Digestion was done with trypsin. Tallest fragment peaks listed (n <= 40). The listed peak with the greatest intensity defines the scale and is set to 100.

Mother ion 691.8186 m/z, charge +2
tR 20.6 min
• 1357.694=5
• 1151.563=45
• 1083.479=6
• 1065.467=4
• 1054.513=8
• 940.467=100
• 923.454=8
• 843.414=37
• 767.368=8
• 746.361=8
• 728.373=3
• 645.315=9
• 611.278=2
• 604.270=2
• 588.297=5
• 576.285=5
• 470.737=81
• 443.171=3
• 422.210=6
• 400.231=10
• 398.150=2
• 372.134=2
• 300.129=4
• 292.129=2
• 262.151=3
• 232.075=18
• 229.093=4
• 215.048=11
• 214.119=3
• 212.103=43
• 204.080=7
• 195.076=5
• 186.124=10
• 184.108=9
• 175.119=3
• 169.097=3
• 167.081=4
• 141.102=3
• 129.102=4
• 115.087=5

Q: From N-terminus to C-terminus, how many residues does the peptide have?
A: The peptide is 13 residues long.

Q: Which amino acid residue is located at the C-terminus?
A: Arginine (R).

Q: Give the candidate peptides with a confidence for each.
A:
1. AC[+57.0215]PNPPTGGMPQR [confident, 99%]

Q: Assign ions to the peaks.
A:
940.467,y(9)
470.737,y(9)++
1151.563,y(11)
212.103,internal PN
843.414,y(8)
232.075,b(2)
400.231,y(3)
184.108,internal PN-CO
645.315,y(6)
746.361,y(7)
1054.513,y(10)
204.080,a(2)
422.210,y(8)++
576.285,y(11)++
588.297,y(5)
175.119,y(1)
443.171,b(4)
372.134,internal C[+57.0215]PN

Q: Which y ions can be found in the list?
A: y1, y3, y5, y6, y7, y8, y9, y10 and y11.

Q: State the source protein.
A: CCHC-type domain-containing protein (SMACR_07647, A0A8S8ZY21), residues 88 to 100.

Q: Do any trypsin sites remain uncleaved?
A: No missed cleavages.